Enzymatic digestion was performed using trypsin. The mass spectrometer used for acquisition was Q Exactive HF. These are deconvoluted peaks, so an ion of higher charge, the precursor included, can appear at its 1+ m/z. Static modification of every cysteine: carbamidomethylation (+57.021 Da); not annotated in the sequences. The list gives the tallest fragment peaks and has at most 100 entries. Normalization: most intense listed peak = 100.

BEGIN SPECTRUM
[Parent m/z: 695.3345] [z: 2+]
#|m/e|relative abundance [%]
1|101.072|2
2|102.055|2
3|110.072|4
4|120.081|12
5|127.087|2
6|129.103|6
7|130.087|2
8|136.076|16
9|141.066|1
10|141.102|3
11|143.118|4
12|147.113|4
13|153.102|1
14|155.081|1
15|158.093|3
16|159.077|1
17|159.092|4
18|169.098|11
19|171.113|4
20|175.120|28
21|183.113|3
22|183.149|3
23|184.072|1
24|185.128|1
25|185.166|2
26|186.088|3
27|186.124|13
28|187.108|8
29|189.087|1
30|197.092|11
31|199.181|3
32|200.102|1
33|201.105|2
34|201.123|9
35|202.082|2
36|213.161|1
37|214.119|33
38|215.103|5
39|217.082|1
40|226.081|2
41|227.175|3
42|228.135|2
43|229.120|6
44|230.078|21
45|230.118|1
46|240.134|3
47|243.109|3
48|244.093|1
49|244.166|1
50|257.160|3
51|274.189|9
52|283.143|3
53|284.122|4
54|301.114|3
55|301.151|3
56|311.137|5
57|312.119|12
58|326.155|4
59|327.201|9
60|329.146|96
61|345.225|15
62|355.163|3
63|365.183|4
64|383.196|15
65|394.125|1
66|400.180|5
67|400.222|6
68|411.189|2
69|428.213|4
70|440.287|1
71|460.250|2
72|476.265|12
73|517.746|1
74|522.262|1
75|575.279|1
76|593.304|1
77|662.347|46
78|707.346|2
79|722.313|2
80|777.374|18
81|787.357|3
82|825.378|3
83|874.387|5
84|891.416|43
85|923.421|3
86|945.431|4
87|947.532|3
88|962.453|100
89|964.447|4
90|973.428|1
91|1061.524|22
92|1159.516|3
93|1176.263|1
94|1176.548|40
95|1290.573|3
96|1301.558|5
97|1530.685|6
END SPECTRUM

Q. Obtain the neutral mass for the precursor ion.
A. 1388.654 Da, the result of (m/z minus 1.00728) times 2.

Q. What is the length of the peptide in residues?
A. Length: 12 residues.

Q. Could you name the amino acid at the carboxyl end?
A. Arginine (R).

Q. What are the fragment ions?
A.
143.118 → VA-CO internal
158.093 → y1-NH3
159.092 → imm W
171.113 → VA internal
175.120 → y1
186.088 → AN internal
186.124 → a2
187.108 → DV-CO internal
197.092 → b2-NH3
202.082 → ND-CO internal
214.119 → b2
215.103 → DV internal
230.078 → ND internal
257.160 → y2-NH3
274.189 → y2
301.114 → AND internal
301.151 → a3
311.137 → b3-H2O
312.119 → b3-NH3
329.146 → b3
345.225 → y3
400.222 → a4
411.189 → b4-NH3
428.213 → b4
476.265 → y4
522.262 → y9-H2O++
662.347 → y5
777.374 → y6
874.387 → y7-NH3
891.416 → y7
945.431 → y8-NH3
962.453 → y8
1061.524 → y9
1159.516 → y10-NH3
1176.548 → y10

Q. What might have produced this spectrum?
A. VNDVANDWMAVR
Match confidence: 99%
Could also be: none found

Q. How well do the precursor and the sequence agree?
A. The m/z should be 695.3326 in theory, so the error is +2.7 ppm.